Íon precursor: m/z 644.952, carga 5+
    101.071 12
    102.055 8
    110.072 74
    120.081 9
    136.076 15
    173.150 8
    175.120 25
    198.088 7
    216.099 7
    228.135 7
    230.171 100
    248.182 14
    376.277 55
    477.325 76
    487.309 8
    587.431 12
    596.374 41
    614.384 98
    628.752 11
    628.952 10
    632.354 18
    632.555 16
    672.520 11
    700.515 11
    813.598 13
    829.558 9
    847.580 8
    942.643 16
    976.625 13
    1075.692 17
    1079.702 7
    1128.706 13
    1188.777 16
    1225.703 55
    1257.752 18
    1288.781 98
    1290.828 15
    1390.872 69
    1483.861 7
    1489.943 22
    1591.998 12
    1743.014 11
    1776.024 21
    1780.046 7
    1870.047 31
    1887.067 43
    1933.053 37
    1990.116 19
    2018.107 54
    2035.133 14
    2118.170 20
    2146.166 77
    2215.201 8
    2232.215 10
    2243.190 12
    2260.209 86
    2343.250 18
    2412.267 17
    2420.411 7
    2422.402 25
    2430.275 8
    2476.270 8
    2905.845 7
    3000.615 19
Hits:
1) [+229.1629]-K[+229.1629]LLEGEESRLESGMQNM[+15.9949]SIHTK[+229.1629] - 75%
2) [+229.1629]-K[+229.1629]LLEGEESRLESGM[+15.9949]QNMSIHTK[+229.1629] - 25%
Protein match: Keratin, type II cytoskeletal 8 (KRT8, P05787)
Residues: 393-414
Protein's organism: Homo sapiens
Measured neutral mass: 3219.724 Da
Annotated peaks (first sequence): 101.071 [Imm-Q] | 102.055 [Imm-E] | 110.072 [Imm-H] | 230.171 [intact tag] | 376.277 [y1] | 477.325 [y2] | 587.431 [b1] | 596.374 [y3-H2O] | 614.384 [y3] | 672.520 [a2] | 700.515 [b2] | 813.598 [b3] | 942.643 [b4] | 1128.706 [b6] | 1257.752 [b7] | 1483.861 [b9-NH3] | 1743.014 [b11] | 1870.047 [b13-NH3] | 1887.067 [b13] | 1990.116 [a14] | 2018.107 [b14] | 2118.170 [a15] | 2146.166 [b15] | 2232.215 [a16] | 2243.190 [b16-NH3] | 2260.209 [b16] | 2343.250 [b17-CH4SO] | 2430.275 [b18-CH4SO] | 2476.270 [b18-H2O]

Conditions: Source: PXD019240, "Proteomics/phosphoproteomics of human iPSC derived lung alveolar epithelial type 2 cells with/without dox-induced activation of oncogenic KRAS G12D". Species: Homo sapiens. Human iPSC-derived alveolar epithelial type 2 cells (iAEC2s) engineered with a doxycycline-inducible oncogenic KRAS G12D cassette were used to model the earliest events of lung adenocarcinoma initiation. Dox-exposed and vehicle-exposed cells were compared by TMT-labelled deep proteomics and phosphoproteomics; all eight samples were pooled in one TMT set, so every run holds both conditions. Recorded for this sample: strain: iPSC line with NKX2-1 GFP and SFTPC tdTomato reporters; material: iPSC-derived alveolar epithelial type 2 cells; genotype: doxycycline-inducible KRAS G12D in AAVS1; extract: whole proteome; tmt mix: doxycycline vs vehicle. Peptides were generated by digestion with trypsin. The mass spectrometer was Q Exactive HF-X. Where isotope peaks gave a fragment's charge, it was converted to its singly charged m/z.